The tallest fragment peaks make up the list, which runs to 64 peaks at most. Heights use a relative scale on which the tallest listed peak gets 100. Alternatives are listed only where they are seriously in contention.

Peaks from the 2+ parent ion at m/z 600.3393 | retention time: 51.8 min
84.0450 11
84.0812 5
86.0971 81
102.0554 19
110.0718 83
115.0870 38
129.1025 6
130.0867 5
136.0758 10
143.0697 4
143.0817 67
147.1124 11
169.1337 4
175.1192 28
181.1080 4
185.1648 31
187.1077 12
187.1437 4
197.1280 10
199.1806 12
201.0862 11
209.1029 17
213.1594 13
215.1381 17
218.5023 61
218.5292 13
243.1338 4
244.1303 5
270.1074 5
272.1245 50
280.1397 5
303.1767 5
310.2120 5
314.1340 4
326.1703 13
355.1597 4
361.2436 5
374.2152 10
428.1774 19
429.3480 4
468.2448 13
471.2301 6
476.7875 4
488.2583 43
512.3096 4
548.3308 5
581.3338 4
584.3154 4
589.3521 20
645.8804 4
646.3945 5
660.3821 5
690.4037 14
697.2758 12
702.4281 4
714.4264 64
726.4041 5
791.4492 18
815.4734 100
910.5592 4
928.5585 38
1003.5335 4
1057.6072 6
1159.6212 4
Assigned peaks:
| m/z | ion |
|---|---|
| 175.12 | y1 +R |
| 303.18 | y2 +Q |
| 374.22 | y3 +A |
| 488.26 | y4 +N |
| 714.43 | y6 +LL |
| 815.47 | y7 +T |
| 928.56 | y8 +L |
| 1057.61 | y9 +E |
| 143.08 | b2 +AA |
| 272.12 | b3 +E |
| 471.23 | y4-NH3 |
| 584.32 | y5-NH3 |
| 468.24 | b5-H2O |
| 581.33 | b6-H2O |
| 115.09 | a2 |
| 244.13 | a3 |
| 187.14 | internal LT-CO |
| 197.13 | internal LT-H2O |
| 201.09 | internal AE |
| 215.14 | internal LT |
| 243.13 | internal EL |
| 84.05 | immonium E-H2O |
| 86.10 | immonium L/I |
| 102.06 | immonium E |
Potential peptides:
1. AAELTLLNAQR (0.99)
Modifications: none | Elemental formula: C51H90N16O17 | Share of listed intensity explained: 58% | Cleavages seen: 8 of 10 | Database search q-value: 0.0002 | Protein match: RH45712p (dokb, Q9VU75) | Precursor neutral mass: 1198.664 Da
Probable second peptide in the scan: IVPSENPGDVTTVETIK, charge 3, m/z 600.32; its peaks: y1 147.11, b2 213.16, b3 310.21, y3 361.24, y5 589.35, y6 690.40, y7 791.45, y11 1159.62

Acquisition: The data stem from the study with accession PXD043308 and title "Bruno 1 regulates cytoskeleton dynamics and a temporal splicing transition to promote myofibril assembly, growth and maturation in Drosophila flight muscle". organism=Drosophila melanogaster. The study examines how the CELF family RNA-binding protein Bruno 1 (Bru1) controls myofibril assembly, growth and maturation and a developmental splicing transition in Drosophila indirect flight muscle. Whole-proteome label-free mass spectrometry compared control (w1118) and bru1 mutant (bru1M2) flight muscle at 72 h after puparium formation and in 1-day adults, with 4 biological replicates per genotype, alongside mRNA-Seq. The sample: material: flight muscle. Digestion of the proteins employed trypsin. These are HCD spectra acquired on Q Exactive HF.